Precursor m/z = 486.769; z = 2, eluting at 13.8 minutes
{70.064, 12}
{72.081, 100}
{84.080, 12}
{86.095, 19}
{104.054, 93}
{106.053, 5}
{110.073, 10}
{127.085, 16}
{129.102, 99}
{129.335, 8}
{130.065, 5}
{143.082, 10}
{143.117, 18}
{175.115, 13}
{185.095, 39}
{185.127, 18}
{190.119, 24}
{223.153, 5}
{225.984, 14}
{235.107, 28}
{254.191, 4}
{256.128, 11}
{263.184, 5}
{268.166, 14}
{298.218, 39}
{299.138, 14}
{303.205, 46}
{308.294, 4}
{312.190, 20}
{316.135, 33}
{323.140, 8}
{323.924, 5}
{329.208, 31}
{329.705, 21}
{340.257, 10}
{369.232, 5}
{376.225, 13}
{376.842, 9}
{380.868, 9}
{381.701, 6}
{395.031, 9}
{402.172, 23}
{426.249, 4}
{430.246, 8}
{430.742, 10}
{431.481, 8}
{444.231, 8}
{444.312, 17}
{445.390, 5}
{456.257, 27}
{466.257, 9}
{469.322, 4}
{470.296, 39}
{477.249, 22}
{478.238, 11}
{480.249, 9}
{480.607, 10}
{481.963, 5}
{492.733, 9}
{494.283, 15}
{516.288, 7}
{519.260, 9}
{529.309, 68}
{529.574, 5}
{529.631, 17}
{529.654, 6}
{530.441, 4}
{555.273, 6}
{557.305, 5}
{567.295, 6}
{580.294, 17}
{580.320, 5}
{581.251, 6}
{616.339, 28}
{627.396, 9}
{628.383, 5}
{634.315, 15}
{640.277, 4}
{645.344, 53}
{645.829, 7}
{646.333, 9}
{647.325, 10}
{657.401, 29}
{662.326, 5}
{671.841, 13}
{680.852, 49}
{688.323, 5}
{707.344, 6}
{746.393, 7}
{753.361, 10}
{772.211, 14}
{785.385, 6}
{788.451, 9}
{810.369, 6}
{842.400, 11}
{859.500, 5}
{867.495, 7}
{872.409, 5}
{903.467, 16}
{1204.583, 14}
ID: [Acetyl]-AAMKPSLGR
Confidence in the match: 0.95
Mods: acetylation on the N-terminus | Molecular formula: C41H73N13O12S | Bonds covered: 4 of 8 | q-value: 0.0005 | Protein: Isochorismatase domain containing 2 (ISOC2, F6TAP4) | Taxon: Equus caballus | Measured neutral mass: 971.523 Da | Order not fixed by the main ion series: P5-R9
Peak assignments: 70.064 P immonium, 84.080 K-NH3 immonium, 86.095 L/I immonium, 104.054 M immonium, 185.095 b2, 316.135 b3, 329.208 y6++, 430.246 y8++, 444.231 b4, 529.309 y5, 657.401 y6, 788.451 y7, 859.500 y8

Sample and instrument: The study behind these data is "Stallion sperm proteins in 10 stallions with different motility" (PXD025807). The sample derives from Equus caballus. The protein sample was treated with trypsin for digestion. MS/MS fragmentation: CID.